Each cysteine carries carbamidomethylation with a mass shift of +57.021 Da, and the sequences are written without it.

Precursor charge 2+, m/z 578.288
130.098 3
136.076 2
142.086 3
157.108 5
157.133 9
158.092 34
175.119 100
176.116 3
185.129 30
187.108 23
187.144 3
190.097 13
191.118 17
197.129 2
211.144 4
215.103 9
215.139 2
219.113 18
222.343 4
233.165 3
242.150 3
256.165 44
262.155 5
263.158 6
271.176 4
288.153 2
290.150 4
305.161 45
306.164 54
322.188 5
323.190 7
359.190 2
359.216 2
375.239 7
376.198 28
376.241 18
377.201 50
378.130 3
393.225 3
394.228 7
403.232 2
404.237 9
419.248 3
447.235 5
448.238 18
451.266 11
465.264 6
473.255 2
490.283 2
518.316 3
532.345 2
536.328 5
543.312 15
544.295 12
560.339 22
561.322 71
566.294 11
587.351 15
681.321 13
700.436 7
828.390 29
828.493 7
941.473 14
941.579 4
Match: DVIFDDYLR
Estimated probability: 0.99
Other possibilities: none found
Modified residues: none; Formula: C53H78N12O17; Calculated mass: 1154.5608 Da; Share of listed intensity explained: 30%; Cleavages seen: 6 of 8; Order taken from the database: D1-V2, Y7-L8
Ion assignments: [(136.076, "imm Y"), (157.108, "y1-H2O"), (158.092, "y1-NH3"), (175.119, "y1"), (187.108, "a2"), (215.103, "b2"), (271.176, "y2-NH3"), (378.130, "internal FDD"), (451.266, "y3"), (566.294, "y4"), (681.321, "y5"), (828.390, "y6"), (941.473, "y7")]
Likely interfering peptide: LTLQLPLTTR, 2+, precursor 578.36. Ions: b2 215.139, y5 587.351, y6 700.436, y7 828.493, y8 941.579

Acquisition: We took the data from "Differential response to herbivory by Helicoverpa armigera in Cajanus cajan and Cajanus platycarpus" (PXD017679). The material is from Cajanus cajan. The sample: material: leaf. Digestion was done with trypsin. Which instrument? Q Exactive HF.